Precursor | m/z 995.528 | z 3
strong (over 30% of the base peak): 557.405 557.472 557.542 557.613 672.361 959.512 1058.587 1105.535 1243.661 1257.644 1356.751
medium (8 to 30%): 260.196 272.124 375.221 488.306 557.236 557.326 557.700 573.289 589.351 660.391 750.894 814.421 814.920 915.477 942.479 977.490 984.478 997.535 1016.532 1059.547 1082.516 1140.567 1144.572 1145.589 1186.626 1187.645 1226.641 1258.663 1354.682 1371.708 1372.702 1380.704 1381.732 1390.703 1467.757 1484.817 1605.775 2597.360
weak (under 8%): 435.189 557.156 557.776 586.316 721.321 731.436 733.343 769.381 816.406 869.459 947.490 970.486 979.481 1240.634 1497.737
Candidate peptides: {"KEESVVGSVTQLNQQIGQVNNAATLDLK picked at isotope +1": 0.85}
Molecular formula: C126H215N37O46 | Monoisotopic mass: 2982.5622 Da | Intensity explained: 55% | Backbone bonds with an ion: 21 of 27 | From protein: Glutamine and serine-rich protein 1 (QSER1, Q2KHR3) | Organism: Homo sapiens | Residues the ladder does not order: K1-E3, S4-V5, G7-S8, L27-K28
Peaks accounted for:
260.196  y_2
375.221  y_3
488.306  y_4
573.289  b_5
589.351  y_5
660.391  y_6
672.361  b_6
731.436  y_7
814.421  b_15++
814.920  b_15++ isotope
816.406  b_8
915.477  b_9
942.479  y_9-NH3
959.512  y_9
1016.532  b_10
1058.587  y_10
1144.572  b_11
1186.626  y_11
1226.641  y_12-NH3
1240.634  b_12-NH3
1243.661  y_12
1257.644  b_12
1354.682  b_13-NH3
1356.751  y_13
1371.708  b_13
1372.702  b_13 isotope
1467.757  y_14-NH3
1484.817  y_14
2597.360  y_25

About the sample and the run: The sample analysed here came from Homo sapiens. Recorded for this sample: strain: NB4; material: cells; medium: RPMI-1640; method: label-free nanoLC-MS/MS, Q Exactive, Top10 HCD. The protease used was trypsin. For these spectra the fragmentation method was HCD.